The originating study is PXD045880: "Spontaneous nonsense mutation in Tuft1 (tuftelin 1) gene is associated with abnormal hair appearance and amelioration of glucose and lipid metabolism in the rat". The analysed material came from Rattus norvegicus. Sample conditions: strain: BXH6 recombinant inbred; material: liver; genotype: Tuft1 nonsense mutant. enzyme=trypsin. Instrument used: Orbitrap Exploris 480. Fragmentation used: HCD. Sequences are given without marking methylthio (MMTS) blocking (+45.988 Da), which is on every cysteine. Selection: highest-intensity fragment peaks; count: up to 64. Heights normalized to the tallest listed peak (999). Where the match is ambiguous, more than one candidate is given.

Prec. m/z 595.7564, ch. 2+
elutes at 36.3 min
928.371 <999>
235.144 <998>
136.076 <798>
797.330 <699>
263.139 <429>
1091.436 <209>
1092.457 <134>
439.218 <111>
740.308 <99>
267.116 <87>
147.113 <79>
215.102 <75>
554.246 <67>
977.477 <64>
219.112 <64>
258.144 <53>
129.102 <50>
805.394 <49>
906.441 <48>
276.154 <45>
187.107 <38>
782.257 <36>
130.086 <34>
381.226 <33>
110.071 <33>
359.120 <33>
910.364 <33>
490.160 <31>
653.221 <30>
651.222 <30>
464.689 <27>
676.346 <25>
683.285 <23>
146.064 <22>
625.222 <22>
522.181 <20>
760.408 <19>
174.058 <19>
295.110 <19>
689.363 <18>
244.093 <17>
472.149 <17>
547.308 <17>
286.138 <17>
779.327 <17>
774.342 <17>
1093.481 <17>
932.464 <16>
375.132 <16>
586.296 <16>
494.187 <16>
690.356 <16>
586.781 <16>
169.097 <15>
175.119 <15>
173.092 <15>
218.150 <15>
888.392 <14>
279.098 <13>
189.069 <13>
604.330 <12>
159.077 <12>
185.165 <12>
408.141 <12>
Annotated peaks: 129.102: y1-H2O, 130.086: y1-NH3, 136.076: imm(Y), 147.113: y1, 189.069: internal-MG, 235.144: a2, 244.093: internal-GGE, 258.144: y2-H2O, 263.139: b2, 267.116: internal-YM-CO, 276.154: y2, 279.098: internal-DY, 295.110: internal-YM, 359.120: internal-GGED, 375.132: internal-MGGE, 408.141: internal-EDY, 439.218: y3, 464.689: y8^2+, 554.246: y4, 683.285: y5, 740.308: y6, 779.327: y7-H2O, 797.330: y7, 910.364: y8-H2O, 928.371: y8, 1091.436: y9
Best match: VYMGGEDYEK
Certainty: almost certain
Mods: none; Order taken from the database: none